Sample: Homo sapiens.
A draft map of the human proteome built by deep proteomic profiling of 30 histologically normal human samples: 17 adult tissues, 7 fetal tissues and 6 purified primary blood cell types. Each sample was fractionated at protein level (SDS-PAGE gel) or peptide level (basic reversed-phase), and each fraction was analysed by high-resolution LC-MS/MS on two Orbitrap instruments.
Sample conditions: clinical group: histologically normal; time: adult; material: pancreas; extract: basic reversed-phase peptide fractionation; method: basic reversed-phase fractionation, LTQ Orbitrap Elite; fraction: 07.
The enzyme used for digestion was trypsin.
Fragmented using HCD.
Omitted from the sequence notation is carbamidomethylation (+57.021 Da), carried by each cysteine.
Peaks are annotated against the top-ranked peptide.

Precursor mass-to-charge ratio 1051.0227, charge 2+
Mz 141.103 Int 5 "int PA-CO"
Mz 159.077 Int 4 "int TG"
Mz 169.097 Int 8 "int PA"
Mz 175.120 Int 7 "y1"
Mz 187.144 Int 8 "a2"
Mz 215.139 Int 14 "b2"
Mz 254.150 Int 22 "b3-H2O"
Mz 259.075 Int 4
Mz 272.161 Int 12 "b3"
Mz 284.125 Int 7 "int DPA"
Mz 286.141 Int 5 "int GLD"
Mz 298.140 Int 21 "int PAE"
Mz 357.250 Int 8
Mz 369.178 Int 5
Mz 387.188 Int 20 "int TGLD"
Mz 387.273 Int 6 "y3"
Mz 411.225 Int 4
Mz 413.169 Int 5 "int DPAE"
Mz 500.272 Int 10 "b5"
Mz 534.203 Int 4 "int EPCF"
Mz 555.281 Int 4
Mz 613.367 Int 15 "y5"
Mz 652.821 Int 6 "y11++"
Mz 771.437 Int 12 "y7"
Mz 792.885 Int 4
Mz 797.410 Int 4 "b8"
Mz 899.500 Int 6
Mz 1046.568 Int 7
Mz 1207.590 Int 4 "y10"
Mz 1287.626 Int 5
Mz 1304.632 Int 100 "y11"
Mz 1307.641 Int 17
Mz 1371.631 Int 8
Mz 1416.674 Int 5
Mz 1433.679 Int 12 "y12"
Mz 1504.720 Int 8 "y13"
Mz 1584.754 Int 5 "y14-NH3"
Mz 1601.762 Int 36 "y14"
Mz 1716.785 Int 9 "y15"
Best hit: ITGLDPAEPCFQ(+0.98)GTPELVR
Confidence: 99%
Mods: deamidation on Q12; Elemental formula: C92H145N23O31S; Mass error: +5.3 ppm; From protein: Pancreatic triacylglycerol lipase (PNLIP, P16233); Measured neutral mass: 2100.031 Da; Order not shown by the fragments: I1-T2, C10-Q12, G13-T14, P15-E16, L17-V18